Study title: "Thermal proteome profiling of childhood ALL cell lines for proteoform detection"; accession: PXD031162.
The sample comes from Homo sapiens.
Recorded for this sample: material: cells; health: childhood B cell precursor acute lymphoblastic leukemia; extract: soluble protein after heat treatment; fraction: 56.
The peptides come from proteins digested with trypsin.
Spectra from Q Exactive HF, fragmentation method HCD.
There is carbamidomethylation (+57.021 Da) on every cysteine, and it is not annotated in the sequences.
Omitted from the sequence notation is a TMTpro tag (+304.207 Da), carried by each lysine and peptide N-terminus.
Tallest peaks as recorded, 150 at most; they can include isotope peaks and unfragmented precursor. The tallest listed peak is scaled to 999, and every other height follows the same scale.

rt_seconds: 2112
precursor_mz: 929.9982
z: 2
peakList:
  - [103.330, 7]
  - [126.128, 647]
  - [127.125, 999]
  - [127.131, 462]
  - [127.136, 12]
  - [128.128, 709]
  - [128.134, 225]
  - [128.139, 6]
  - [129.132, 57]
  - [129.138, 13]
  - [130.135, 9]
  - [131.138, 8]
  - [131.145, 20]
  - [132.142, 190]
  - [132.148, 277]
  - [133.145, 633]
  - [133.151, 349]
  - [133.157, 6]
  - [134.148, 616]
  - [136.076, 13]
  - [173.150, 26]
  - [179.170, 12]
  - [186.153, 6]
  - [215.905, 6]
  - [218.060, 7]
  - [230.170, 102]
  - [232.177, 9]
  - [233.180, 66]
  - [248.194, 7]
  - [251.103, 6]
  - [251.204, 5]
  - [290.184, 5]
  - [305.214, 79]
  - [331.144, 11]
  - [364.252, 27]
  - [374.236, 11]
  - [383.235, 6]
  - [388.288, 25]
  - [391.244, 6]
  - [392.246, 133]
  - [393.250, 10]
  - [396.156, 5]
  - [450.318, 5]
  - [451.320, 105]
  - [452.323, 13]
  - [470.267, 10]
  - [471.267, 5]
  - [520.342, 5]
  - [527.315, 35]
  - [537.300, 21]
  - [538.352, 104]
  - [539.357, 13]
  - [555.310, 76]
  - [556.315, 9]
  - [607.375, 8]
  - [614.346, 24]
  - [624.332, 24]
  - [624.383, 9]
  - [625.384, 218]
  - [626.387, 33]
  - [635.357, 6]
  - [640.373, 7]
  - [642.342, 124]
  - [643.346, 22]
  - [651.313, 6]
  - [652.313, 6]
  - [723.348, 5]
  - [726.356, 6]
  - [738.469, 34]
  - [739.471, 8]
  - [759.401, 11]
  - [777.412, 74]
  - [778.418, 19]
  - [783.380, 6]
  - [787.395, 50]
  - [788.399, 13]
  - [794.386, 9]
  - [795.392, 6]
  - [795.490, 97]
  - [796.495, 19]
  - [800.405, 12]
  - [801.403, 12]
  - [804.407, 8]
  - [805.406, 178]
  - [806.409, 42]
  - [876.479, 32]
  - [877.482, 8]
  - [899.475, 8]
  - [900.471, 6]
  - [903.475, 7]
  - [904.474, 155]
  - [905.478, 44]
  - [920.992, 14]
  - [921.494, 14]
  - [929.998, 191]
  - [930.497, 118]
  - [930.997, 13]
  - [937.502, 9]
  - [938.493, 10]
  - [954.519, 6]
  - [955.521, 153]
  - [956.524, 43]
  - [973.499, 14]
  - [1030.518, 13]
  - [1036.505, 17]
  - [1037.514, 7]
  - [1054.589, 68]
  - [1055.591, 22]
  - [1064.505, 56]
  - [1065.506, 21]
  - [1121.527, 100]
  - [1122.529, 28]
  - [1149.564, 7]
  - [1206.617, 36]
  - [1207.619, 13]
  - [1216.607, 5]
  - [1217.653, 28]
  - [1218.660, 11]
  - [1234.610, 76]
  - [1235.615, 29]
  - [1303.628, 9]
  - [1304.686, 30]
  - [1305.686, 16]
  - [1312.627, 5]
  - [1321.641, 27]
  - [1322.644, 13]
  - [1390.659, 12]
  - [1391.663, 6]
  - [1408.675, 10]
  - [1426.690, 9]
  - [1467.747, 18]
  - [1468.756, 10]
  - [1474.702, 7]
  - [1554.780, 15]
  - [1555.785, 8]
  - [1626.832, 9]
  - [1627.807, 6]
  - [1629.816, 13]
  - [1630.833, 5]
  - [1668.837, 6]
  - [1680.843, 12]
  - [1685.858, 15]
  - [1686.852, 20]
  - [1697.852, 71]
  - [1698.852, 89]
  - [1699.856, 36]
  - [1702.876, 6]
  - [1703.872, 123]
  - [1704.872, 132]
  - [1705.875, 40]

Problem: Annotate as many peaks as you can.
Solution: reporter ion at 126.128 | reporter ion at 127.125 | reporter ion at 127.131 | reporter ion at 127.136 | reporter ion at 128.128 | reporter ion at 128.134 | reporter ion at 128.139 | reporter ion at 129.132 | reporter ion at 129.138 | reporter ion at 130.135 | reporter ion at 131.138 | reporter ion at 131.145 | reporter ion at 132.142 | reporter ion at 132.148 | reporter ion at 133.145 | reporter ion at 133.151 | reporter ion at 133.157 | reporter ion at 134.148 | imm(Y) at 136.076 | CG internal at 218.060 | YS internal at 251.103 | cleaved tag at 305.214 | CGI internal at 331.144 | a1 at 364.252 | b1 at 392.246 | b1 13C at 393.250 | y1 at 451.320 | y1 13C at 452.323 | y2-H2O at 520.342 | a2 at 527.315 | b2-H2O at 537.300 | y2 at 538.352 | y2 13C at 539.357 | b2 at 555.310 | b2 13C at 556.315 | y3-H2O at 607.375 | a3 at 614.346 | b3-H2O at 624.332 | y3 at 625.384 | y3 13C at 626.387 | b3 at 642.342 | b3 13C at 643.346 | y4 at 738.469 | y4 13C at 739.471 | a4 at 777.412 | a4 13C at 778.418 | b4-H2O at 787.395 | b4-H2O 13C at 788.399 | y5 at 795.490 | y5 13C at 796.495 | b4 at 805.406 | b4 13C at 806.409 | a5 at 876.479 | a5 13C at 877.482 | b5 at 904.474 | b5 13C at 905.478 | precursor-H2O 2+ at 920.992 | precursor-H2O 2+ 13C at 921.494 | precursor 2+ at 929.998 | precursor 2+ 13C at 930.497 | precursor 2+ 13C2 at 930.997 | y6-H2O at 937.502 | y6-NH3 at 938.493 | y6 at 955.521 | y6 13C at 956.524 | a6 at 1036.505 | a6 13C at 1037.514 | y7 at 1054.589 | y7 13C at 1055.591 | b6 at 1064.505 | b6 13C at 1065.506 | b7 at 1121.527 | b7 13C at 1122.529 | a8 at 1206.617 | a8 13C at 1207.619 | b8-H2O at 1216.607 | y8 at 1217.653 | y8 13C at 1218.660 | b8 at 1234.610 | b8 13C at 1235.615 | b9-H2O at 1303.628 | y9 at 1304.686 | y9 13C at 1305.686 | b9 at 1321.641 | b9 13C at 1322.644 | b10-H2O at 1390.659 | b10-H2O 13C at 1391.663 | b10 at 1408.675 | y10 at 1467.747 | y10 13C at 1468.756

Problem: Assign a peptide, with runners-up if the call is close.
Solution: SYSYVCGISSK
How sure: 99%

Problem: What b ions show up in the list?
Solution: b1, b2, b3, b4, b5, b6, b7, b8, b9 and b10.